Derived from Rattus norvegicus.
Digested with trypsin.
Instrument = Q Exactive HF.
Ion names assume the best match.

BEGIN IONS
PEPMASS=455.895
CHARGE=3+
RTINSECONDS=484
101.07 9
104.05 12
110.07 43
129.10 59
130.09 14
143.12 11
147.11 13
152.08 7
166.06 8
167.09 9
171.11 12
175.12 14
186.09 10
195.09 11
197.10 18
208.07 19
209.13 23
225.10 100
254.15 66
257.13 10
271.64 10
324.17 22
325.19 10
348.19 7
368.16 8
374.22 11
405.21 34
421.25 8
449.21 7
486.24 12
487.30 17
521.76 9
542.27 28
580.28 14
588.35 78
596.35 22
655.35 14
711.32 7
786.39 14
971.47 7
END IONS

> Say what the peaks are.
y1+ at 147.11; y4+ at 348.19; y5+ at 405.21; y6+ at 542.27; y6++ at 271.64; y7+ at 655.35; y8+ at 786.39; y10+ at 971.47; y10++ at 486.24; y11++ at 521.76; b2+ at 225.10; b3+ at 324.17; b6+ at 580.28; b7+ at 711.32; y1-H2O+ at 129.10; y1-NH3+ at 130.09; y9-NH3++ at 449.21; a2+ at 197.10; internal-VA-CO at 143.12; internal-HG-CO at 167.09; internal-VA at 171.11; internal-GQ at 186.09; internal-HG at 195.09; internal-AGQ at 257.13; imm Q at 101.07; imm M at 104.05; imm H at 110.07

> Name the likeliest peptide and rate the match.
SHVAGQMLHGGGSK (confidence 0.99)

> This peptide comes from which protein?
Carnitine O-acetyltransferase (Crat, Q704S8), residues 302 to 315.